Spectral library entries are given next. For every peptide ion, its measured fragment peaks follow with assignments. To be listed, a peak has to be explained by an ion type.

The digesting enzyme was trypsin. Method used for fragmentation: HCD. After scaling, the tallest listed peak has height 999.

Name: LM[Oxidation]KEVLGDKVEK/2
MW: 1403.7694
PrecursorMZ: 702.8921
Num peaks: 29
129.102 586 y1-H2O
130.086 110 y1-NH3
147.113 252 y1
197.128 101 b2-CH4SO
258.145 220 y2-H2O
261.127 249 b2
276.158 178 y2
286.141 183 int(LGD)
375.222 75 y3
399.224 63 int(EVLG)
400.218 99 int(GDKV)
454.266 101 b4-CH4SO
503.320 138 y4
518.267 172 b4
572.834 330 y10^2
617.336 121 b5
629.838 72 b11^2
646.352 203 y11^2
670.894 999 p-CH4SO^2
675.368 355 y6
693.891 147 p-H2O^2
730.415 64 b6
788.452 335 y7
887.522 299 y8
902.457 42 b8
998.544 106 y9-H2O
1016.562 412 y9
1144.659 493 y10
1258.663 67 b11
Confidence: 0.99

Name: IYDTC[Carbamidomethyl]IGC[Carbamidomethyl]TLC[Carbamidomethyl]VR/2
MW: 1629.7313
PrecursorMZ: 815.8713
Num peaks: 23
133.043 62 imm C(cam)
136.076 415 imm Y
175.119 172 y1
217.081 99 int(DT)
249.159 383 a2
262.085 69 int(TC[Carbamidomethyl])
274.187 59 y2
277.154 146 b2
359.102 50 int(DTC[Carbamidomethyl]-H2O)
375.169 51 int(TC[Carbamidomethyl]I)
377.111 67 int(DTC[Carbamidomethyl])
380.146 55 int(YDT)
392.181 119 b3
434.217 117 y3
547.300 54 y4
648.352 102 y5
653.262 87 b5
808.380 146 y6
865.402 999 y7
978.486 368 y8
1138.519 294 y9
1239.565 202 y10
1354.593 335 y11
Confidence: 0.99

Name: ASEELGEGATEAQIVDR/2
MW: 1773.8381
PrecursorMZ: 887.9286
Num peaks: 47
141.065 57 b2-H2O
159.077 105 b2
175.119 248 y1
187.071 77 int(GE)
199.070 58 int(SE-H2O)
201.086 41 int(EA)
217.081 75 int(SE)
241.080 52 int(EE-H2O)
243.133 40 int(EL)
259.092 175 int(EE)
270.107 160 b3-H2O
288.117 78 b3
290.146 128 y2
300.155 39 int(ELG)
328.112 54 int(SEE-H2O)
346.123 140 int(SEE)
372.181 68 y3-NH3
389.163 45 a4
389.213 159 y3
399.151 93 b4-H2O
417.160 254 b4
459.206 52 int(SEEL)
502.296 108 y4
512.233 73 b5-H2O
530.247 82 b5
559.275 36 a6
569.249 67 b6-H2O
587.262 41 b6
630.359 95 y5
688.313 35 a7
698.297 37 b7-H2O
701.393 239 y6
716.303 65 b7
826.355 47 b9-H2O
830.440 212 y7
844.360 38 b9
878.907 38 p-H2O^2
879.415 69 p-NH3^2
931.482 429 y8
1002.517 206 y9
1041.518 37 y10-H2O
1059.541 826 y10
1188.579 242 y11
1227.589 63 y12-H2O
1228.589 64 y12-NH3
1245.604 999 y12
1358.687 237 y13
Confidence: 0.99